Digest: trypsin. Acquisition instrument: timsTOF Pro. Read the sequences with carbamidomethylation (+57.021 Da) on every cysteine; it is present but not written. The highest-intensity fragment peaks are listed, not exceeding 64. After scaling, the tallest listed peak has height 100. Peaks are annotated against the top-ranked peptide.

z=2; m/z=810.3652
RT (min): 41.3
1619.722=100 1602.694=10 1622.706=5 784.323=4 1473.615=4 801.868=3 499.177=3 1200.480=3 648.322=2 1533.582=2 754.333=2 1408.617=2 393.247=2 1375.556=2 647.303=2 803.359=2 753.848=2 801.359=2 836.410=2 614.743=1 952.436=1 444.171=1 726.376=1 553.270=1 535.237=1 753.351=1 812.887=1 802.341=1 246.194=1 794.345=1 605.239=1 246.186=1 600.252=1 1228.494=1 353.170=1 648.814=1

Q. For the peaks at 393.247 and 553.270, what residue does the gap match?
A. Observed difference: 160.023. Matching residue: cysteine (C) with carbamidomethylation. Residue mass: 160.031.

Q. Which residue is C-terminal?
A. K = lysine.

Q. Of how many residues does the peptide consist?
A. 13 residues long.

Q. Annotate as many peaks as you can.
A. 246.19 [y2 +VK]; 393.25 [y3 +F]; 553.27 [y4 +C]; 836.41 [y6 +PW]; 647.30 [y10^2]; 1408.62 [y11 +D]; 753.35 [y12^2 +P]; 499.18 [b5]; 784.32 [b7 +RE]; 1473.62 [b12]; 605.24 [b10-H2O^2]; 801.36 [precursor-H2O^2]; 801.87 [precursor-NH3^2]; 1619.72 [precursor]; 753.85 [y12^2 isotope]

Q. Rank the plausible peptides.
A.
1. NPDGDREPWCFVK (99%)

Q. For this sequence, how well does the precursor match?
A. Theory gives m/z 810.3672; the error is then -2.5 ppm.